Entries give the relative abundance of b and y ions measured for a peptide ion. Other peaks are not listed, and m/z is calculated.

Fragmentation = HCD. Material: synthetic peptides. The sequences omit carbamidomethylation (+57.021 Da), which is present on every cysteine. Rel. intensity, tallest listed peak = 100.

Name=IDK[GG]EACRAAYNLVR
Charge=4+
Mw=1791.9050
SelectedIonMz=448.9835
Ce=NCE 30
| idx | mass | I(rel) | assignment |
| ---: | ---: | ---: | ---: |
| 1 | 175.119 | 48.0 | y_1 |
| 2 | 194.139 | 6.0 | y_3^2+ |
| 3 | 229.118 | 16.0 | b_2 |
| 4 | 274.187 | 100.0 | y_2 |
| 5 | 353.506 | 1.0 | b_8^3+ |
| 6 | 387.271 | 61.0 | y_3 |
| 7 | 471.256 | 6.0 | b_3 |
| 8 | 481.780 | 5.0 | y_8^2+ |
| 9 | 494.237 | 8.0 | b_7^2+ |
| 10 | 501.314 | 43.0 | y_4 |
| 11 | 522.272 | 2.0 | y_12^3+ |
| 12 | 529.756 | 16.0 | b_8^2+ |
| 13 | 560.614 | 5.0 | y_13^3+ |
| 14 | 561.795 | 24.0 | y_9^2+ |
| 15 | 565.275 | 36.0 | b_9^2+ |
| 16 | 597.314 | 36.0 | y_10^2+ |
| 17 | 600.299 | 4.0 | b_4 |
| 18 | 646.806 | 13.0 | b_10^2+ |
| 19 | 661.835 | 46.0 | y_11^2+ |
| 20 | 664.378 | 8.0 | y_5 |
| 21 | 703.828 | 6.0 | b_11^2+ |
| 22 | 735.415 | 3.0 | y_6 |
| 23 | 806.452 | 2.0 | y_7 |
| 24 | 1129.542 | 5.0 | b_9 |

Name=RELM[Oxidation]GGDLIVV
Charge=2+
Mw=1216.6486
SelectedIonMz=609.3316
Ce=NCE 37
| idx | mass | I(rel) | assignment |
| ---: | ---: | ---: | ---: |
| 1 | 118.086 | 6.0 | y_1 |
| 2 | 217.155 | 35.0 | y_2 |
| 3 | 286.151 | 1.0 | b_2 |
| 4 | 302.150 | 2.0 | b_5^2+ |
| 5 | 330.660 | 2.0 | b_6^2+ |
| 6 | 388.174 | 8.0 | b_7^2+ |
| 7 | 399.235 | 2.0 | b_3 |
| 8 | 546.270 | 8.0 | b_4 |
| 9 | 660.313 | 2.0 | b_6 |
| 10 | 775.340 | 100.0 | b_7 |
| 11 | 888.424 | 80.0 | b_8 |
| 12 | 1001.508 | 38.0 | b_9 |
| 13 | 1100.577 | 2.0 | b_10 |

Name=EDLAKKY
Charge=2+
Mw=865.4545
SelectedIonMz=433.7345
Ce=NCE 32
| idx | mass | I(rel) | assignment |
| ---: | ---: | ---: | ---: |
| 1 | 182.081 | 56.0 | y_1 |
| 2 | 245.077 | 43.0 | b_2 |
| 3 | 310.176 | 100.0 | y_2 |
| 4 | 311.700 | 39.0 | y_5^2+ |
| 5 | 343.198 | 12.0 | b_6^2+ |
| 6 | 358.161 | 9.0 | b_3 |
| 7 | 369.213 | 18.0 | y_6^2+ |
| 8 | 438.271 | 49.0 | y_3 |
| 9 | 509.308 | 60.0 | y_4 |
| 10 | 622.392 | 22.0 | y_5 |
| 11 | 685.388 | 47.0 | b_6 |
| 12 | 737.419 | 11.0 | y_6 |

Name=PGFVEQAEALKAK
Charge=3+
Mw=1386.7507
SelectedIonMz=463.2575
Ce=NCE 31
| idx | mass | I(rel) | assignment |
| ---: | ---: | ---: | ---: |
| 1 | 147.113 | 89.0 | y_1 |
| 2 | 155.081 | 52.0 | b_2 |
| 3 | 218.150 | 47.0 | y_2 |
| 4 | 265.687 | 14.0 | y_5^2+ |
| 5 | 302.150 | 61.0 | b_3 |
| 6 | 346.245 | 43.0 | y_3 |
| 7 | 365.727 | 13.0 | y_7^2+ |
| 8 | 401.218 | 98.0 | b_4 |
| 9 | 429.756 | 10.0 | y_8^2+ |
| 10 | 459.329 | 46.0 | y_4 |
| 11 | 494.277 | 9.0 | y_9^2+ |
| 12 | 530.261 | 99.0 | b_5 |
| 13 | 530.366 | 100.0 | y_5 |
| 14 | 543.811 | 12.0 | y_10^2+ |
| 15 | 617.346 | 8.0 | y_11^2+ |
| 16 | 645.856 | 24.0 | y_12^2+ |
| 17 | 658.320 | 45.0 | b_6 |
| 18 | 659.409 | 83.0 | y_6 |
| 19 | 729.357 | 18.0 | b_7 |
| 20 | 730.446 | 64.0 | y_7 |
| 21 | 987.547 | 12.0 | y_9 |

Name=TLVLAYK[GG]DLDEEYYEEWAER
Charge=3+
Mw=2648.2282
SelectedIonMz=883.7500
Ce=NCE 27
| idx | mass | I(rel) | assignment |
| ---: | ---: | ---: | ---: |
| 1 | 175.119 | 11.0 | y_1 |
| 2 | 215.139 | 100.0 | b_2 |
| 3 | 304.162 | 10.0 | y_2 |
| 4 | 314.207 | 52.0 | b_3 |
| 5 | 375.199 | 22.0 | y_3 |
| 6 | 427.292 | 12.0 | b_4 |
| 7 | 491.717 | 2.0 | y_7^2+ |
| 8 | 498.329 | 12.0 | b_5 |
| 9 | 561.278 | 31.0 | y_4 |
| 10 | 573.249 | 3.0 | y_8^2+ |
| 11 | 661.392 | 4.0 | b_6 |
| 12 | 690.321 | 34.0 | y_5 |
| 13 | 752.880 | 3.0 | b_12^2+ |
| 14 | 819.363 | 51.0 | y_6 |
| 15 | 834.412 | 2.0 | b_13^2+ |
| 16 | 903.530 | 3.0 | b_7 |
| 17 | 982.427 | 58.0 | y_7 |
| 18 | 994.929 | 21.0 | y_14^2+ |
| 19 | 1018.557 | 3.0 | b_8 |
| 20 | 1076.461 | 33.0 | y_15^2+ |
| 21 | 1111.979 | 31.0 | y_16^2+ |
| 22 | 1131.641 | 4.0 | b_9 |
| 23 | 1145.490 | 35.0 | y_8 |
| 24 | 1168.521 | 32.0 | y_17^2+ |
| 25 | 1218.056 | 29.0 | y_18^2+ |
| 26 | 1246.668 | 5.0 | b_10 |
| 27 | 1274.532 | 14.0 | y_9 |
| 28 | 1403.575 | 11.0 | y_10 |
| 29 | 1504.753 | 5.0 | b_12 |
| 30 | 1518.602 | 16.0 | y_11 |
| 31 | 1631.686 | 6.0 | y_12 |
| 32 | 1667.816 | 2.0 | b_13 |
| 33 | 1746.713 | 11.0 | y_13 |
| 34 | 1988.851 | 2.0 | y_14 |

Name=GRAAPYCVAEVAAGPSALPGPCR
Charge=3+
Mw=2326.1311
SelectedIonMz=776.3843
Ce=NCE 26
| idx | mass | I(rel) | assignment |
| ---: | ---: | ---: | ---: |
| 1 | 293.642 | 14.0 | y_5^2+ |
| 2 | 350.184 | 1.0 | y_6^2+ |
| 3 | 356.204 | 4.0 | b_4 |
| 4 | 388.679 | 3.0 | b_7^2+ |
| 5 | 432.202 | 2.0 | y_3 |
| 6 | 438.213 | 10.0 | b_8^2+ |
| 7 | 473.732 | 16.0 | b_9^2+ |
| 8 | 477.745 | 26.0 | y_9^2+ |
| 9 | 489.224 | 4.0 | y_4 |
| 10 | 506.256 | 9.0 | y_10^2+ |
| 11 | 538.253 | 38.0 | b_10^2+ |
| 12 | 541.774 | 2.0 | y_11^2+ |
| 13 | 577.293 | 4.0 | y_12^2+ |
| 14 | 586.277 | 100.0 | y_5 |
| 15 | 587.787 | 40.0 | b_11^2+ |
| 16 | 616.320 | 4.0 | b_6 |
| 17 | 623.306 | 29.0 | b_12^2+ |
| 18 | 626.827 | 1.0 | y_13^2+ |
| 19 | 658.824 | 14.0 | b_13^2+ |
| 20 | 687.335 | 13.0 | b_14^2+ |
| 21 | 699.361 | 16.0 | y_6 |
| 22 | 770.398 | 17.0 | y_7 |
| 23 | 779.378 | 3.0 | b_16^2+ |
| 24 | 814.896 | 3.0 | b_17^2+ |
| 25 | 857.430 | 5.0 | y_8 |
| 26 | 871.438 | 5.0 | b_18^2+ |
| 27 | 875.419 | 9.0 | b_8 |
| 28 | 946.456 | 7.0 | b_9 |
| 29 | 954.483 | 69.0 | y_9 |
| 30 | 1011.504 | 66.0 | y_10 |
| 31 | 1075.499 | 20.0 | b_10 |
| 32 | 1082.541 | 29.0 | y_11 |
| 33 | 1153.578 | 17.0 | y_12 |
| 34 | 1174.567 | 8.0 | b_11 |
| 35 | 1245.604 | 7.0 | b_12 |
| 36 | 1252.647 | 3.0 | y_13 |
| 37 | 1316.642 | 13.0 | b_13 |
| 38 | 1373.663 | 20.0 | b_14 |
| 39 | 1381.689 | 1.0 | y_14 |
| 40 | 1741.869 | 2.0 | b_18 |

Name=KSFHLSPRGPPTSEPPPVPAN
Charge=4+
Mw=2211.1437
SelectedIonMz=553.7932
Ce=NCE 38
| idx | mass | I(rel) | assignment |
| ---: | ---: | ---: | ---: |
| 1 | 133.061 | 23.0 | y_1 |
| 2 | 204.098 | 10.0 | y_2 |
| 3 | 301.151 | 46.0 | y_3 |
| 4 | 369.873 | 2.0 | b_10^3+ |
| 5 | 435.907 | 2.0 | b_12^3+ |
| 6 | 477.269 | 1.0 | b_8^2+ |
| 7 | 500.262 | 5.0 | b_4 |
| 8 | 505.780 | 1.0 | b_9^2+ |
| 9 | 507.932 | 3.0 | b_14^3+ |
| 10 | 540.283 | 3.0 | b_15^3+ |
| 11 | 554.307 | 9.0 | b_10^2+ |
| 12 | 572.634 | 3.0 | b_16^3+ |
| 13 | 594.325 | 4.0 | y_6 |
| 14 | 602.833 | 2.0 | b_11^2+ |
| 15 | 613.346 | 4.0 | b_5 |
| 16 | 653.357 | 17.0 | b_12^2+ |
| 17 | 696.873 | 17.0 | b_13^2+ |
| 18 | 700.378 | 2.0 | b_6 |
| 19 | 761.394 | 100.0 | b_14^2+ |
| 20 | 809.920 | 13.0 | b_15^2+ |
| 21 | 858.447 | 1.0 | b_16^2+ |
| 22 | 907.452 | 1.0 | y_9 |